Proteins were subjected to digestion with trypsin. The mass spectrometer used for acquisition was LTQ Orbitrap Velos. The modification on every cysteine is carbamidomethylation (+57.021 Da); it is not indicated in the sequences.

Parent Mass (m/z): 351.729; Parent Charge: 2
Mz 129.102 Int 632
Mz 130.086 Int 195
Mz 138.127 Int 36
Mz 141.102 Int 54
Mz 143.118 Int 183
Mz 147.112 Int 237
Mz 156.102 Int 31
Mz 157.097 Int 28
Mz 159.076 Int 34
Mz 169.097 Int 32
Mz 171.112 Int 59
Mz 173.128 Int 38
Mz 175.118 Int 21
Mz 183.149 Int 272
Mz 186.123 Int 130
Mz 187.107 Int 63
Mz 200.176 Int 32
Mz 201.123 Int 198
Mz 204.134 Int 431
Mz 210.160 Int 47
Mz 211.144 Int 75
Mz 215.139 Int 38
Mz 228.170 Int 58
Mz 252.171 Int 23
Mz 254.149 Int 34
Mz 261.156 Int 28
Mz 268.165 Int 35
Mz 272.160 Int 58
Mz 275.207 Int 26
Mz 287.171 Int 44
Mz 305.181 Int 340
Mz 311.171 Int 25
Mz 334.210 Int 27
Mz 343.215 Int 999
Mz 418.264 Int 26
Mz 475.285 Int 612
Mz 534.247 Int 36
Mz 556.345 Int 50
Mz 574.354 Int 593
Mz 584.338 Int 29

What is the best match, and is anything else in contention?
{"KVGITGK": 0.99}

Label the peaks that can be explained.
129.102	y1-H2O
130.086	y1-NH3
143.118	internal GI-CO
147.112	y1
157.097	internal VG
159.076	internal TG
171.112	internal GI
186.123	y2-H2O
187.107	y2-NH3
200.176	a2
201.123	y4-NH3(2+)
204.134	y2
210.160	b2-H2O
211.144	b2-NH3
215.139	internal IT
228.170	b2
254.149	internal GIT-H2O
268.165	b3-NH3
272.160	internal GIT
287.171	y3-H2O
305.181	y3
343.215	precursor-NH3(2+)
418.264	y4
475.285	y5
556.345	b6
574.354	y6

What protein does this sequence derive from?
Large subunit ribosomal protein L37Ae (MGAL_10B028902, A0A8B6EP29), residues 7 to 13.

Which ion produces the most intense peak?
The identity of the m/z 343.215 peak is precursor-NH3(2+): the whole peptide after loss of ammonia.

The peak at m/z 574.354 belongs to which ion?
m/z 574.354 is y6: the last 6 residues (VGITGK), charge 1+.

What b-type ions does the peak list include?
b2 and b6.